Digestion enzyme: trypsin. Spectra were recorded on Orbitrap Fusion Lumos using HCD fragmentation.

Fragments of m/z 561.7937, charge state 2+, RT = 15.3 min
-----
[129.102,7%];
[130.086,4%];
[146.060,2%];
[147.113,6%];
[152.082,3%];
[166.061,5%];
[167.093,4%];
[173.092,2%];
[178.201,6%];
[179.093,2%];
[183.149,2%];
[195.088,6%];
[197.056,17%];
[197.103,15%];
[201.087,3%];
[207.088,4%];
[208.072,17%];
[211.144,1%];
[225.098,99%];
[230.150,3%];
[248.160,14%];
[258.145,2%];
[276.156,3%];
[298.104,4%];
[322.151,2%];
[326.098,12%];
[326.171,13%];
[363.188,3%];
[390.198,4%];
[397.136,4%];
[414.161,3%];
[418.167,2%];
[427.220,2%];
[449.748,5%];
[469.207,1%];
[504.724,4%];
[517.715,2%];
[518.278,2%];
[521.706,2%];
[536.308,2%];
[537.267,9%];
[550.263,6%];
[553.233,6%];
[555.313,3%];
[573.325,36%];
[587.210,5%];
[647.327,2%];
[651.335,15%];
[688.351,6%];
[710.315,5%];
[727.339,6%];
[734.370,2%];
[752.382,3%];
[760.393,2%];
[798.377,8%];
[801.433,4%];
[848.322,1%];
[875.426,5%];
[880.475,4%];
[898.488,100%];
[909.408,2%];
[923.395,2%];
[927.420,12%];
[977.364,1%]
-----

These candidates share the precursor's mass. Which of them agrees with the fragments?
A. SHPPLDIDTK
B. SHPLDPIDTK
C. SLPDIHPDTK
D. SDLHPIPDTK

B
b and y ions matched in the spectrum: 12 for A, 14 for B, 6 for C and 8 for D.

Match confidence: 0.99
Peak identities: y1-H2O 129.102 | y1-NH3 130.086 | y1 147.113 | internal-PL-CO 183.149 | a2 197.103 | b2-H2O 207.088 | internal-PL 211.144 | b2 225.098 | y2-H2O 230.150 | y2 248.160 | b3 322.151 | internal-PLD 326.171 | y3 363.188 | internal-PIDT 427.220 | y8++ 449.748 | y9++ 518.278 | internal-PLDPI 536.308 | b5 550.263 | y5-H2O 555.313 | y5 573.325 | internal-PLDPID 651.335 | y6 688.351 | b7 760.393 | y7 801.433 | b8 875.426 | y8-H2O 880.475 | y8 898.488